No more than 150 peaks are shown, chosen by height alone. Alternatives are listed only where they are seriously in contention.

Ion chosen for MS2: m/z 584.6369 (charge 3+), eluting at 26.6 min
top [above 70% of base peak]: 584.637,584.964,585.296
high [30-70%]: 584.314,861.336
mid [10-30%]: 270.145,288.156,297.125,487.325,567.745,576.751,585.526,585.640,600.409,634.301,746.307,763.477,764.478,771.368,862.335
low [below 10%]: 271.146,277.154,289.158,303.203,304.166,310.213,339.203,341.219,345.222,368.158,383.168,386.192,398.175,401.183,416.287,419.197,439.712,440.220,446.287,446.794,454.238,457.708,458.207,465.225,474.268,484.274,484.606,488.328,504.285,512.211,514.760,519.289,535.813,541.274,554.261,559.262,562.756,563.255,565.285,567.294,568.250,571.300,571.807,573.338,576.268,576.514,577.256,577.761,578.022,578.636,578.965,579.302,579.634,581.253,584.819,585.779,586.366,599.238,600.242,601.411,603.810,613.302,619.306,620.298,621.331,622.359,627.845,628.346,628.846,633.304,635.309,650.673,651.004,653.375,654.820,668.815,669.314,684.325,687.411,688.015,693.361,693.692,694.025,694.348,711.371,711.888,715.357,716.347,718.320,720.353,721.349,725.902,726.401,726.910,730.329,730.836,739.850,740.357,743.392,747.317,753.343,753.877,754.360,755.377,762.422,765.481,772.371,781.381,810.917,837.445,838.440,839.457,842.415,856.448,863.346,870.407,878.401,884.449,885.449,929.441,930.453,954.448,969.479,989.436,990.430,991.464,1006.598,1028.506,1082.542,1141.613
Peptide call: [-17.0265]-QRDESFDKYIALGVK (near certain)
Monoisotopic mass: 1750.8890 Da | Species: Myxococcus xanthus | Neutral mass: 1750.889 Da
Assignments: 303.20 (y3) | 341.22 (int(ALGV)) | 383.17 (b3) | 416.29 (y4) | 446.29 (y8^2+) | 487.33 (y5) | 488.33 (y5 iso1) | 512.21 (b4) | 554.26 (int(FDKY)) | 567.75 (b9-H2O^2+) | 568.25 (b9-H2O^2+ iso1) | 576.75 (b9^2+) | 577.26 (b9^2+ iso1) | 577.76 (b9^2+ iso2) | 578.64 (precursor-H2O^3+) | 578.97 (precursor-NH3^3+) | 579.30 (precursor-NH3^3+ iso1) | 579.63 (precursor-NH3^3+ iso2) | 584.64 (precursor^3+) | 599.24 (b5) | 600.24 (b5 iso1) | 600.41 (y6) | 601.41 (y6 iso1) | 668.82 (b11^2+) | 669.31 (b11^2+ iso1) | 716.35 (b12-H2O^2+) | 718.32 (a6) | 746.31 (b6) | 747.32 (b6 iso1) | 763.48 (y7) | 764.48 (y7 iso1) | 765.48 (y7 iso2) | 861.34 (b7) | 862.34 (b7 iso1) | 863.35 (b7 iso2) | 989.44 (b8) | 1006.60 (y9)

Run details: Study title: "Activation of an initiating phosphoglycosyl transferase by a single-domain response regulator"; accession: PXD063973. The sample analysed here came from Myxococcus xanthus DK 1622. The proteins had been digested by trypsin. The mass spectrometer used was Orbitrap Exploris 480, with HCD as the fragmentation method.